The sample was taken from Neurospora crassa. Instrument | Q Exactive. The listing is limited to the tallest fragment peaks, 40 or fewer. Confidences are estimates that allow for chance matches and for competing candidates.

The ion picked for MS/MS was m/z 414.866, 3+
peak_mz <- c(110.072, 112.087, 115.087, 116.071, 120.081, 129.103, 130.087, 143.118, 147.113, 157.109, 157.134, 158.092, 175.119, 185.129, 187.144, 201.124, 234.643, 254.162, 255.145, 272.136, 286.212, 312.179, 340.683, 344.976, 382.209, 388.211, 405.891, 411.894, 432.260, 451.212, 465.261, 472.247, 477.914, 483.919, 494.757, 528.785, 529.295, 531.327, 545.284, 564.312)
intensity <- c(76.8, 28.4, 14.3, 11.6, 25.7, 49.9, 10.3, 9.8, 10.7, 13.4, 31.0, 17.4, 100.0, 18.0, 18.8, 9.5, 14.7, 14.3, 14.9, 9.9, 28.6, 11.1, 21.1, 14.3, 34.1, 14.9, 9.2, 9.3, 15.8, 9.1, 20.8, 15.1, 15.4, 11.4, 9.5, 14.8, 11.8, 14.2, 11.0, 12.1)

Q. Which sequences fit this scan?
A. RPQT(ph)PDRHR
Probability correct: 0.99
Close rivals: nothing close

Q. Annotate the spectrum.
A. 110.072 Imm-H | 112.087 Imm-R-NH3 | 157.109 y1-H2O | 158.092 y1-NH3 | 175.119 y1 | 234.643 y3++ | 254.162 b2 | 312.179 y2 | 340.683 y5++ | 465.261 b4-H3PO4 | 494.757 y8-H3PO4++

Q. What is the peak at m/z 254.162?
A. The signal at m/z 254.162 is annotated b2: the first 2 residues (RP), charge 1+.

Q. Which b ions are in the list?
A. b2.